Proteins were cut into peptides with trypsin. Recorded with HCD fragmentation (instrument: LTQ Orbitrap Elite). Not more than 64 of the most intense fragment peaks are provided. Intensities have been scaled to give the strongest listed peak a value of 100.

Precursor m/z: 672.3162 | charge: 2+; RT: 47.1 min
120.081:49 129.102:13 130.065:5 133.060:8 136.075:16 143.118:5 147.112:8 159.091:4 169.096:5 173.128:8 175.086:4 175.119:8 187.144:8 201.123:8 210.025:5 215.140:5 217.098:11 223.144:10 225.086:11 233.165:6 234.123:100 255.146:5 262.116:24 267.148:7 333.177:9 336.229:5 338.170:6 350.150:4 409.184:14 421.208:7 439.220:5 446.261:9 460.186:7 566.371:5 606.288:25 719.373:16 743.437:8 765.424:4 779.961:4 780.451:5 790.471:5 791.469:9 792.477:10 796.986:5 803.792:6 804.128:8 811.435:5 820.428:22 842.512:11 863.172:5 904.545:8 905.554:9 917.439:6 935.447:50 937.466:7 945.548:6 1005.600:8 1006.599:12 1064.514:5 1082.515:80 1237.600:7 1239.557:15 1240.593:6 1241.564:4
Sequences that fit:
* NFFDTIC(+57.02)LADK (almost certain)
Modified residues: carbamidomethylation on C7
Formula: C60H90N14O19S
Intensity explained: 48%
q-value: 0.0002
Measured neutral mass: 1342.618 Da
Residues whose order the peaks leave open: N1-F2, A9-D10
Fragment assignments:
ion	m/z
a_2	234.123
y_8	935.447
F immonium	120.081
y_5	606.288
b_2	262.116
y_7	820.428
y_6	719.373
b_3	409.184
y_1-H2O	129.102
y_4	446.261
y_3	333.177
y_1	147.112
internal TI-CO	187.144
internal C(+57.02)LAD	460.186
y_8-H2O	917.439
y_9-H2O	1064.514
internal TI	215.140